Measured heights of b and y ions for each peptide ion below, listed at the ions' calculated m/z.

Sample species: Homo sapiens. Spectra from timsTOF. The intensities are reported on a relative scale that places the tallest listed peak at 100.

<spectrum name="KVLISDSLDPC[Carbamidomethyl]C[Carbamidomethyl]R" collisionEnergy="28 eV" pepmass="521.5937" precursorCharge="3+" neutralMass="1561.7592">
<x>296.620 335.150 341.255 354.134 372.219 454.192 454.339 486.274 495.180 541.371 592.233 656.398 707.260 743.430 820.344 856.514 907.376 971.541 1022.403 1109.435</x>
<RelativeIntensity>14.8 10.0 23.4 14.3 4.1 3.6 16.0 7.6 28.0 6.9 100.0 16.4 51.4 30.4 3.3 16.8 1.3 7.3 6.3 5.3</RelativeIntensity>
<annotation>"y4 2+" "y2" "b3" "y5 2+" "b7 2+" "y7 2+" "b4" "b9 2+" "y3" "b5" "y4" "b6" "y5" "b7" "y6" "b8" "y7" "b9" "y8" "y9"</annotation>
</spectrum>

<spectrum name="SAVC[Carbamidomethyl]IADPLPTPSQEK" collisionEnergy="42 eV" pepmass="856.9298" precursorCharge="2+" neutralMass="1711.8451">
<x>418.175 531.260 588.299 689.346 717.324 786.399 899.483 927.460 996.536 1111.563 1125.561 1182.600 1295.684</x>
<RelativeIntensity>98.0 54.2 18.1 69.7 78.1 100.0 47.1 18.1 81.9 13.5 16.1 5.8 16.8</RelativeIntensity>
<annotation>"b4" "b5" "y5" "y6" "b7" "y7" "y8" "b9" "y9" "y10" "b11" "y11" "y12"</annotation>
</spectrum>

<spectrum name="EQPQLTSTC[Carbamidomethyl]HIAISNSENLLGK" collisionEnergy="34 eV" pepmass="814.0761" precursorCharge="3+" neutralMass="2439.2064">
<x>430.302 481.251 544.345 573.312 596.304 673.388 683.825 697.352 760.420 778.398 783.883 828.922 872.438 874.463 884.420 922.962 961.495 979.504 1062.505 1074.579 1092.060 1145.616</x>
<RelativeIntensity>66.9 76.3 56.2 41.9 37.5 25.6 76.3 35.6 21.3 60.6 26.2 51.3 69.4 28.1 44.4 51.3 26.2 29.4 30.0 15.0 100.0 54.4</RelativeIntensity>
<annotation>"y4" "y9 2+" "y5" "y11 2+" "b5" "y6" "b12 2+" "b6" "y7" "y14 2+" "b14 2+" "y15 2+" "y16 2+" "y8" "b16 2+" "y17 2+" "y9" "y18 2+" "b19 2+" "y10" "y20 2+" "y11"</annotation>
</spectrum>

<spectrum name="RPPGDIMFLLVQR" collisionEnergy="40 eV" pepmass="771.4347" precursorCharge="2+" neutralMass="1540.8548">
<x>303.178 523.262 636.346 767.387 775.482 914.455 1019.607 1027.539 1134.634 1140.623 1288.708 1385.761</x>
<RelativeIntensity>83.8 100.0 66.7 31.3 70.7 49.5 56.5 98.0 11.1 86.9 53.5 41.4</RelativeIntensity>
<annotation>"y2" "b5" "b6" "b7" "y6" "b8" "y8" "b9" "y9" "b10" "y11" "y12"</annotation>
</spectrum>

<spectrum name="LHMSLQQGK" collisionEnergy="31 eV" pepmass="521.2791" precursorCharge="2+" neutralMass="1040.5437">
<x>251.150 332.193 382.191 460.251 469.223 573.336 582.307 660.367 710.365 791.408 928.467</x>
<RelativeIntensity>50.5 85.5 71.1 85.5 87.6 100.0 68.0 44.3 42.3 90.7 25.8</RelativeIntensity>
<annotation>"b2" "y3" "b3" "y4" "b4" "y5" "b5" "y6" "b6" "y7" "y8"</annotation>
</spectrum>

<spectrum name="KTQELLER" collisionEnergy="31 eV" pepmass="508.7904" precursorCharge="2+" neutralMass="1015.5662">
<x>230.150 304.162 417.246 530.330 600.335 659.372 787.431 888.479</x>
<RelativeIntensity>22.5 42.7 49.0 13.7 31.9 65.2 25.0 100.0</RelativeIntensity>
<annotation>"b2" "y2" "y3" "y4" "b5" "y5" "y6" "y7"</annotation>
</spectrum>

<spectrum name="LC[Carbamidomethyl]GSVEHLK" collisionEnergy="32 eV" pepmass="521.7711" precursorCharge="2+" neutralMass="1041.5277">
<x>260.197 397.256 526.298 625.367 712.399 769.420 783.345 929.451</x>
<RelativeIntensity>20.4 34.5 36.4 45.1 11.2 100.0 12.6 76.2</RelativeIntensity>
<annotation>"y2" "y3" "y4" "y5" "y6" "y7" "b7" "y8"</annotation>
</spectrum>

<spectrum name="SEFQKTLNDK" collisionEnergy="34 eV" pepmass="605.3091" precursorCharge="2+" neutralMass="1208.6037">
<x>262.140 376.183 489.267 590.314 620.304 721.352 834.436 846.468 948.479 1063.505</x>
<RelativeIntensity>35.9 91.6 55.0 63.4 28.2 69.5 78.6 100.0 71.0 29.0</RelativeIntensity>
<annotation>"y2" "y3" "y4" "y5" "b5" "b6" "b7" "y7" "b8" "b9"</annotation>
</spectrum>

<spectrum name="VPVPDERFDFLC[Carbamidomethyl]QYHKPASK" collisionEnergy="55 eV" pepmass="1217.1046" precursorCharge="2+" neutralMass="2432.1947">
<x>402.235 530.330 1055.516 1202.584 1315.668</x>
<RelativeIntensity>64.9 96.5 100.0 19.3 79.0</RelativeIntensity>
<annotation>"y4" "y5" "b9" "b10" "b11"</annotation>
</spectrum>